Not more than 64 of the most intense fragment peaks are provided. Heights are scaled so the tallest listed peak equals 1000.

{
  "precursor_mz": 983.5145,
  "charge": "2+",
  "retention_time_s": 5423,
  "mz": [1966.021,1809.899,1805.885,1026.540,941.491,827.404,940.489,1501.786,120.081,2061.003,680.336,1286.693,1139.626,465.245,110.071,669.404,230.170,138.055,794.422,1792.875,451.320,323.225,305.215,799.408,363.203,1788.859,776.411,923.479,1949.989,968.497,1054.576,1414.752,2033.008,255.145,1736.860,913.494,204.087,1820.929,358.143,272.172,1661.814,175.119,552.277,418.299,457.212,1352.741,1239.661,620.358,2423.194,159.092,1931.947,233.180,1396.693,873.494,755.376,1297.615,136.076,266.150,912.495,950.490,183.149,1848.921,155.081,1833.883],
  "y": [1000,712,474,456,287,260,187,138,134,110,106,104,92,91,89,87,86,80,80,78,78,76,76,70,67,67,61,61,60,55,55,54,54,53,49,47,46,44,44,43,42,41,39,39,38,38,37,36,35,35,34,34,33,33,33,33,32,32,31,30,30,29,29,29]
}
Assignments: 175.12 [y1], 272.17 [y2], 669.40 [y6], 1026.54 [y9], 1139.63 [y10], 1286.69 [y11], 1414.75 [y12], 1501.79 [y13], 465.25 [b1], 552.28 [b2], 680.34 [b3], 827.40 [b4], 940.49 [b5], 1297.62 [b8], 1396.69 [b9], 255.15 [y2-NH3], 799.41 [a4], 912.50 [a5], 1966.02 [precursor], 358.14 [int(PME)], 457.21 [int(PMEV)], 120.08 [imm. F], 305.22 [whole tag]
Proposed peptide: (+304.21)-C(+57.02)SQFIPMEVINAPR (confidence 0.99)
Mass error: +0.4 ppm
Matched intensity: 48%
Bond coverage: 9 of 13
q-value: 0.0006
Neutral mass: 1965.014 Da
Termini: one end was not made by the enzyme
Residues whose order the peaks leave open: P6-E8, I10-A12

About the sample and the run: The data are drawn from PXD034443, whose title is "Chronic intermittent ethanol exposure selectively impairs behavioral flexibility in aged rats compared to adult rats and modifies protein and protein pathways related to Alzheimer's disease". The specimen is from Rattus norvegicus. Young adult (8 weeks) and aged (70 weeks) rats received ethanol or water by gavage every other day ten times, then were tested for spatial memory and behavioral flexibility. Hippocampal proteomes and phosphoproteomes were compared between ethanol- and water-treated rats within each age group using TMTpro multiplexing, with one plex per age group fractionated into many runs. Sample conditions: material: hippocampus; time: young adult (8 weeks old at start); tmt mix: ethanol gavage and water gavage rats; fraction: 6. Enzymatic digestion was performed using trypsin. Mass spectrometer used: Q Exactive HF.